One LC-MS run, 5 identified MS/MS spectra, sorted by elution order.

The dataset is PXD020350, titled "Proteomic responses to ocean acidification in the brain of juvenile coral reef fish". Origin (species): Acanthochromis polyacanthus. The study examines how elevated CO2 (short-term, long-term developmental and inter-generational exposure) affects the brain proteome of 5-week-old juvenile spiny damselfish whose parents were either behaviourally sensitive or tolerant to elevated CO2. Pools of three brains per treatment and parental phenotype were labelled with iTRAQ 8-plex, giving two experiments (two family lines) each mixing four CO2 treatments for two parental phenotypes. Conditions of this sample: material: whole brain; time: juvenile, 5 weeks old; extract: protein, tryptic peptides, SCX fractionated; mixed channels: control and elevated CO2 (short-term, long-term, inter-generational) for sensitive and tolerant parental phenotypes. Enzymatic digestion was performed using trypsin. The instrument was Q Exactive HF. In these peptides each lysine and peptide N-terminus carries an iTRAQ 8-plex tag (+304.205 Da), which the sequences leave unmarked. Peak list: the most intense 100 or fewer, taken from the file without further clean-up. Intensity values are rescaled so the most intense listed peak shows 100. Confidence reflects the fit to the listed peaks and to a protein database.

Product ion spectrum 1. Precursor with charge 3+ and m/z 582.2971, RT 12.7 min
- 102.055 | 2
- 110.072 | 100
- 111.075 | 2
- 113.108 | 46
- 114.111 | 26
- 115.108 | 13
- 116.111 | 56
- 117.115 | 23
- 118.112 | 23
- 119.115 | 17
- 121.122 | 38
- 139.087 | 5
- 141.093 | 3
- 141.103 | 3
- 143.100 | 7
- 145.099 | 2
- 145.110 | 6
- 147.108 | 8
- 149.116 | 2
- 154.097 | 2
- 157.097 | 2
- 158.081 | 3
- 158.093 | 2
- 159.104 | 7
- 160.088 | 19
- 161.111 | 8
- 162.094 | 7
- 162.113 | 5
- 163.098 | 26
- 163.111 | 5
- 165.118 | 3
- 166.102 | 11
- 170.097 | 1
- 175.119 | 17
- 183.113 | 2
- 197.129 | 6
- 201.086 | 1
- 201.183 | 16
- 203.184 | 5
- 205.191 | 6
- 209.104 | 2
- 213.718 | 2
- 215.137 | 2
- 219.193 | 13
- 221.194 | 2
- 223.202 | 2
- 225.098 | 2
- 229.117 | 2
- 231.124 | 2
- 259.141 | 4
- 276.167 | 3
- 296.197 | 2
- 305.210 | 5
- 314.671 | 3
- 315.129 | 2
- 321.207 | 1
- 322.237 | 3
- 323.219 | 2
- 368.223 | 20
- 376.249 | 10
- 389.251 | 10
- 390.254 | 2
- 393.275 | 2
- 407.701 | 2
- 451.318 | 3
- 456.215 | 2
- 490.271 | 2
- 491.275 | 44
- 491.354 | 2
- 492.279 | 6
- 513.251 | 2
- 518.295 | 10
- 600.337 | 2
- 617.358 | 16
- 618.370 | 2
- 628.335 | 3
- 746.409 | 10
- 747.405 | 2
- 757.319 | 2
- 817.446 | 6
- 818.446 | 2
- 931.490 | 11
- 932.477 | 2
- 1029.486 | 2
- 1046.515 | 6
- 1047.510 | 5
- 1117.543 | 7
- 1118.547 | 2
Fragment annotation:
| m/z | ion |
|---|---|
| 175.119 | y1 |
| 276.167 | y2 |
| 389.251 | y3 |
| 518.295 | y4 |
| 617.358 | y5 |
| 746.409 | y6 |
| 817.446 | y7 |
| 931.490 | y8 |
| 1046.515 | y9 |
| 1117.543 | y10 |
| 376.249 | b1 |
| 491.275 | b2 |
| 628.335 | b3 |
| 314.671 | b3²⁺ |
| 407.701 | b5²⁺ |
| 158.093 | y1-NH3 |
| 259.141 | y2-NH3 |
| 1029.486 | y9-NH3 |
| 456.215 | b6-NH3²⁺ |
| 600.337 | a3 |
| 197.129 | int(IT-H2O) |
| 201.086 | int(AE) |
| 209.104 | int(HA) |
| 215.137 | int(IT) |
| 229.117 | int(EV) |
| 315.129 | int(NAE) |
| 102.055 | immonium E |
| 110.072 | immonium H |
| 113.108 | tag reporter |
| 114.111 | tag reporter |
| 115.108 | tag reporter |
| 116.111 | tag reporter |
| 117.115 | tag reporter |
| 118.112 | tag reporter |
| 119.115 | tag reporter |
| 121.122 | tag reporter |
| 111.075 | immonium H+i |
| 390.254 | y3+i |
| 492.279 | b2+i |
| 818.446 | y7+i |
| 1047.510 | y9+i |
| 1118.547 | y10+i |
Possible sequences:
- ADHADNAEVEITR - 99%
Mass error: +0.0 ppm
Bond coverage: 12 of 12
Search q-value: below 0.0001
Order not fixed by the main ion series: none

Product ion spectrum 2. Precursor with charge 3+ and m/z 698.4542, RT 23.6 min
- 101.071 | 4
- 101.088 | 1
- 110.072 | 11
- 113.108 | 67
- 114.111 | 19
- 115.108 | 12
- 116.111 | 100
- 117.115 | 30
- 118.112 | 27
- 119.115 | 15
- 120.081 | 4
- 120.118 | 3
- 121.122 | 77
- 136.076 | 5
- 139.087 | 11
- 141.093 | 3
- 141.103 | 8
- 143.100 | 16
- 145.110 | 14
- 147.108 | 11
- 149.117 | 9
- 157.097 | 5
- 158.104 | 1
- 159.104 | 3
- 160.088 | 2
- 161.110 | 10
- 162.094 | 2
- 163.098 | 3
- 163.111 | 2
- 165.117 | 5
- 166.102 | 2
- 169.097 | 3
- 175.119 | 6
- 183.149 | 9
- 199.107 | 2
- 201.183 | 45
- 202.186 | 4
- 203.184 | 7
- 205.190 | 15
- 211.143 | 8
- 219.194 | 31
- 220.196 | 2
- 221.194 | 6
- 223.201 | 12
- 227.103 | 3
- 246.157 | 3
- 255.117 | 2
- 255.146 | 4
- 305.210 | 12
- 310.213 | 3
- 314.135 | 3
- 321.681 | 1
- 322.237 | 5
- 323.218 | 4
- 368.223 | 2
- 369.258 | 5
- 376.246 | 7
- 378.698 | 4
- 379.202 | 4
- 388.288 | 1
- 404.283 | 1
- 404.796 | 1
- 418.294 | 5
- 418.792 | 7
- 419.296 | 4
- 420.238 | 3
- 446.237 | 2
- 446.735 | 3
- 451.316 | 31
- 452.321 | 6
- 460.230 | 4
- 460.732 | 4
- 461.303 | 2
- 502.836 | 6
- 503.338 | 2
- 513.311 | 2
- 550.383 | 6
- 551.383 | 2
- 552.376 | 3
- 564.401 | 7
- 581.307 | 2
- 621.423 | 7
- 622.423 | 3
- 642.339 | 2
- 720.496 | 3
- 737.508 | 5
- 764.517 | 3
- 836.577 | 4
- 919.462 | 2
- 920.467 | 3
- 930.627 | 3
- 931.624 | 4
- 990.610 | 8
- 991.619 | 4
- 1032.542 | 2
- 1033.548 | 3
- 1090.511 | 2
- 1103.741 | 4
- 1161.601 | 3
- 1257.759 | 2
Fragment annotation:
| m/z | ion |
|---|---|
| 451.316 | y1 |
| 564.401 | y2 |
| 764.517 | y4 |
| 990.610 | y6 |
| 1257.759 | y9 |
| 737.508 | b1 |
| 369.258 | b1²⁺ |
| 836.577 | b2 |
| 418.792 | b2²⁺ |
| 502.836 | b4²⁺ |
| 1103.741 | b5 |
| 552.376 | b5²⁺ |
| 305.210 | tag ion |
| 113.108 | tag reporter |
| 114.111 | tag reporter |
| 115.108 | tag reporter |
| 116.111 | tag reporter |
| 117.115 | tag reporter |
| 118.112 | tag reporter |
| 119.115 | tag reporter |
| 120.118 | tag reporter |
| 121.122 | tag reporter |
| 419.296 | b2²⁺+i |
| 452.321 | y1+i |
| 503.338 | b4²⁺+i |
| 991.619 | y6+i |
Possible sequences:
- KVPAVPESLLK - 99%
Mass error: +0.9 ppm
Bond coverage: 7 of 10
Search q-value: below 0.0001
Source protein: Large ribosomal subunit protein uL30 (A0A3Q1F2M4)
Position in protein: 7-17
Order not fixed by the main ion series: P3-A4, P6-E7, S8-L9

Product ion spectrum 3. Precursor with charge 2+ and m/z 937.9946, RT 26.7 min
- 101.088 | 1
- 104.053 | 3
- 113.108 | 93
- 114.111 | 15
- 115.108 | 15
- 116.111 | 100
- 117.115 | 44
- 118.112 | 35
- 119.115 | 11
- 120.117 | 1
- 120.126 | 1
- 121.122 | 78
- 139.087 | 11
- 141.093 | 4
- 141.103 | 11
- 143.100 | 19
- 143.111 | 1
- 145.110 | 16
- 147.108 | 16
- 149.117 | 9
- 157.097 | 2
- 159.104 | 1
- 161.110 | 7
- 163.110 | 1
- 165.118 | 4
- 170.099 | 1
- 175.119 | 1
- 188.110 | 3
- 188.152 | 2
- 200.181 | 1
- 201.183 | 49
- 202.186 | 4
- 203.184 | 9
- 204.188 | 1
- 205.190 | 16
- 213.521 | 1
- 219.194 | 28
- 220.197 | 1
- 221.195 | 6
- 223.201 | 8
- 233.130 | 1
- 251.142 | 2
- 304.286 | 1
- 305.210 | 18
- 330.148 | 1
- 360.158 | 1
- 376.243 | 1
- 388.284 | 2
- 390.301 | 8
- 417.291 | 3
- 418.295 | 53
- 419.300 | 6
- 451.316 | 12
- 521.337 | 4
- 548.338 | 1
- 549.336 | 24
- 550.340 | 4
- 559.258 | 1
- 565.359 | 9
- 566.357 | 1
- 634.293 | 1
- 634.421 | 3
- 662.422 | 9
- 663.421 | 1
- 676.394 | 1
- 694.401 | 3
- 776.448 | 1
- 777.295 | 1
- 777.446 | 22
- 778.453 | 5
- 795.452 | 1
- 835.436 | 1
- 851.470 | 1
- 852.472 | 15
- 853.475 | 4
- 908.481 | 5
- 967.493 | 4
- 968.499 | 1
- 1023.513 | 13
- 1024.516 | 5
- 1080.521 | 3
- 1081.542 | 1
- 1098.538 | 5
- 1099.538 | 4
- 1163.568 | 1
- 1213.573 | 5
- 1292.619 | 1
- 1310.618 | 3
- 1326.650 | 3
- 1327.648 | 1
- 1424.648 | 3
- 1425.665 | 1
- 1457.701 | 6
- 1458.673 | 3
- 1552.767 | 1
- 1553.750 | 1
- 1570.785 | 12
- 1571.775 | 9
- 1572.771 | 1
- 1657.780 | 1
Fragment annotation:
| m/z | ion |
|---|---|
| 451.316 | y1 |
| 565.359 | y2 |
| 694.401 | y3 |
| 795.452 | y4 |
| 852.472 | y5 |
| 967.493 | y6 |
| 1098.538 | y7 |
| 1213.573 | y8 |
| 1326.650 | y9 |
| 1457.701 | y10 |
| 418.295 | b1 |
| 549.336 | b2 |
| 662.422 | b3 |
| 777.446 | b4 |
| 908.481 | b5 |
| 1023.513 | b6 |
| 1080.521 | b7 |
| 1310.618 | b9 |
| 1424.648 | b10 |
| 548.338 | y2-NH3 |
| 676.394 | y3-H2O |
| 835.436 | y5-NH3 |
| 1163.568 | b8-H2O |
| 1292.619 | b9-H2O |
| 390.301 | a1 |
| 521.337 | a2 |
| 634.421 | a3 |
| 360.158 | int(MLD) |
| 104.053 | immonium M |
| 305.210 | tag ion |
| 113.108 | tag reporter |
| 114.111 | tag reporter |
| 115.108 | tag reporter |
| 116.111 | tag reporter |
| 117.115 | tag reporter |
| 118.112 | tag reporter |
| 119.115 | tag reporter |
| 120.117 | tag reporter |
| 121.122 | tag reporter |
| 419.300 | b1+i |
| 550.340 | b2+i |
| 566.357 | y2+i |
| 663.421 | b3+i |
| 778.453 | b4+i |
| 853.475 | y5+i |
| 968.499 | y6+i |
| 1024.516 | b6+i |
| 1099.538 | y7+i |
| 1327.648 | y9+i |
Possible sequences:
- LMLDMDGTENK - 99%
Mass error: +0.4 ppm
Bond coverage: 10 of 10
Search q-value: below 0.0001
Order not fixed by the main ion series: none

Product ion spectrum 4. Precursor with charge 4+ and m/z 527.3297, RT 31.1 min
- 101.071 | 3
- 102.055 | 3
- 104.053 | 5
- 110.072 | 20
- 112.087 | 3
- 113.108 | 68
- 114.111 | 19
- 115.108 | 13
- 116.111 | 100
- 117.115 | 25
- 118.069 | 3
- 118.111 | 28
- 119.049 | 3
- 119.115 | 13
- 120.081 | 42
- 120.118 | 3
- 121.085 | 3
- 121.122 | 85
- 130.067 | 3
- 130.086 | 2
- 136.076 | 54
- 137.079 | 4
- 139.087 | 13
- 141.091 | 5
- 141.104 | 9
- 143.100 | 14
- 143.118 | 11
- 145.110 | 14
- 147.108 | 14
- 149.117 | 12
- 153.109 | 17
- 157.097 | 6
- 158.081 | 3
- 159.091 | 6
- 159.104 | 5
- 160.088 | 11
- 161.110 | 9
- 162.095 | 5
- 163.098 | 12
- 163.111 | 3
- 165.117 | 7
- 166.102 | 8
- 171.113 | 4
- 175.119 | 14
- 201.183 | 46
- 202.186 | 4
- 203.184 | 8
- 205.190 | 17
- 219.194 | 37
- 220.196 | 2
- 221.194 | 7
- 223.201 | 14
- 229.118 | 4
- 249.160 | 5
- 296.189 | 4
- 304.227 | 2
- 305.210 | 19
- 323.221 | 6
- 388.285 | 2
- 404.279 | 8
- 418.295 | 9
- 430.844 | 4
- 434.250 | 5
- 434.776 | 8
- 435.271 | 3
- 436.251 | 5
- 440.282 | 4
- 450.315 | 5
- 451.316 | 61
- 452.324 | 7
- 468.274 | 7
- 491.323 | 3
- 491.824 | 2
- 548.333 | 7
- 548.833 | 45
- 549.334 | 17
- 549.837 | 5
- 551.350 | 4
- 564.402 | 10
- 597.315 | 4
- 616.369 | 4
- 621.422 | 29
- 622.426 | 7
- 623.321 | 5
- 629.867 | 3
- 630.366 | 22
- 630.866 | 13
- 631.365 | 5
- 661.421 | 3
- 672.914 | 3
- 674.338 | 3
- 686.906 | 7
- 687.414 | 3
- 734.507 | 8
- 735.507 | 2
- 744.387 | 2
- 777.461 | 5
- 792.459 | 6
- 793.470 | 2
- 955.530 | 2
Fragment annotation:
| m/z | ion |
|---|---|
| 451.316 | y1 |
| 564.402 | y2 |
| 621.422 | y3 |
| 734.507 | y4 |
| 436.251 | b1 |
| 434.776 | b2²⁺ |
| 491.323 | b3²⁺ |
| 548.833 | b4²⁺ |
| 630.366 | b5²⁺ |
| 686.906 | b6²⁺ |
| 104.053 | immonium M |
| 136.076 | immonium Y |
| 305.210 | tag ion |
| 113.108 | tag reporter |
| 114.111 | tag reporter |
| 115.108 | tag reporter |
| 116.111 | tag reporter |
| 117.115 | tag reporter |
| 118.111 | tag reporter |
| 119.115 | tag reporter |
| 120.118 | tag reporter |
| 121.122 | tag reporter |
| 137.079 | immonium Y+i |
| 491.824 | b3²⁺+i |
| 549.334 | b4²⁺+i |
| 549.837 | b4²⁺+2i |
| 622.426 | y3+i |
| 630.866 | b5²⁺+i |
| 631.365 | b5²⁺+2i |
| 687.414 | b6²⁺+i |
| 735.507 | y4+i |
Possible sequences:
- MKLDYILGLK - 90%
Mass error: -7.3 ppm
Bond coverage: 9 of 9
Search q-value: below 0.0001
Source protein: Small ribosomal subunit protein uS4 (A0A3Q1F6U7)
Position in protein: 92-101
Order not fixed by the main ion series: none

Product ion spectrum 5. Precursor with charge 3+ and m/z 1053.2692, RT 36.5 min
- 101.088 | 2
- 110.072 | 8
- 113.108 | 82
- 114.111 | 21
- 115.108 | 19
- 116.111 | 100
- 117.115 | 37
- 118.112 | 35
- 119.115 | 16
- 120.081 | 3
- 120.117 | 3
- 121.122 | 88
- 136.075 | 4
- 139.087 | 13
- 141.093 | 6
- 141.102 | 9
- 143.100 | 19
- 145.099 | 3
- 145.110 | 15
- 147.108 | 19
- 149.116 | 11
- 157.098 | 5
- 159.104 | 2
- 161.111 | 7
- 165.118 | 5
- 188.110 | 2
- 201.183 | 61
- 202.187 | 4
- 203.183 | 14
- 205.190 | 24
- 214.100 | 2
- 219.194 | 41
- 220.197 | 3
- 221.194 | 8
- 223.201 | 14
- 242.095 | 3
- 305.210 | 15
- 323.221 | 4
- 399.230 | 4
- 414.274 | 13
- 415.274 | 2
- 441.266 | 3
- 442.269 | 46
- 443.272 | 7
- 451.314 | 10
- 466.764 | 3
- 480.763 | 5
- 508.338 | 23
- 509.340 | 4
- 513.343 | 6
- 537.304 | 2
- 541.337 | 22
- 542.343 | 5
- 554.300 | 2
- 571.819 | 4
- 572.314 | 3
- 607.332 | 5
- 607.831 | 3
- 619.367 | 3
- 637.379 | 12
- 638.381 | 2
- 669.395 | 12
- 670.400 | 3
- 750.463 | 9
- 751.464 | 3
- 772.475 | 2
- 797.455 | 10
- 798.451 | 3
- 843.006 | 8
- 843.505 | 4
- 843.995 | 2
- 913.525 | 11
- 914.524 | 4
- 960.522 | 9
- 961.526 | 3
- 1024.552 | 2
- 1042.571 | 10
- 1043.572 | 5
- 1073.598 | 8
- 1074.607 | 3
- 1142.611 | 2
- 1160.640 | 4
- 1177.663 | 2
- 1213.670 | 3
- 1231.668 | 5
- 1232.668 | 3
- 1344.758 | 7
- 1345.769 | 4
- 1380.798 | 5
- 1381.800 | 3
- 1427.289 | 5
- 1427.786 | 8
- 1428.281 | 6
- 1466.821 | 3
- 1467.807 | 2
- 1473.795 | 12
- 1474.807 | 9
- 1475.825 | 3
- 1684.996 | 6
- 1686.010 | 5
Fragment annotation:
| m/z | ion |
|---|---|
| 451.314 | y1 |
| 508.338 | y2 |
| 637.379 | y3 |
| 750.463 | y4 |
| 913.525 | y5 |
| 1042.571 | y6 |
| 1684.996 | y9 |
| 843.006 | y9²⁺ |
| 442.269 | b1 |
| 541.337 | b2 |
| 669.395 | b3 |
| 797.455 | b4 |
| 399.230 | b4²⁺ |
| 960.522 | b5 |
| 480.763 | b5²⁺ |
| 1073.598 | b6 |
| 537.304 | b6²⁺ |
| 1160.640 | b7 |
| 1231.668 | b8 |
| 1344.758 | b9 |
| 1473.795 | b10 |
| 619.367 | y3-H2O |
| 1024.552 | y6-H2O |
| 1142.611 | b7-H2O |
| 571.819 | b7-H2O²⁺ |
| 1213.670 | b8-H2O |
| 607.332 | b8-H2O²⁺ |
| 414.274 | a1 |
| 513.343 | a2 |
| 110.072 | immonium H |
| 136.075 | immonium Y |
| 305.210 | tag ion |
| 113.108 | tag reporter |
| 114.111 | tag reporter |
| 115.108 | tag reporter |
| 116.111 | tag reporter |
| 117.115 | tag reporter |
| 118.112 | tag reporter |
| 119.115 | tag reporter |
| 120.117 | tag reporter |
| 121.122 | tag reporter |
| 415.274 | a1+i |
| 443.272 | b1+i |
| 509.340 | y2+i |
| 542.343 | b2+i |
| 607.831 | b8-H2O²⁺+i |
| 638.381 | y3+i |
| 670.400 | b3+i |
| 751.464 | y4+i |
| 798.451 | b4+i |
| 843.505 | y9²⁺+i |
| 914.524 | y5+i |
| 961.526 | b5+i |
| 1043.572 | y6+i |
| 1074.607 | b6+i |
| 1232.668 | b8+i |
| 1345.769 | b9+i |
| 1474.807 | b10+i |
| 1686.010 | y9+i |
Possible sequences:
- HVQQYLSALEPLKEYLEGK - 99%
Mass error: -3.0 ppm
Bond coverage: 16 of 18
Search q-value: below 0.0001
Source protein: Apolipoprotein A-I-1-like (A0A3Q1F658)
Position in protein: 115-133
Order not fixed by the main ion series: P11-K13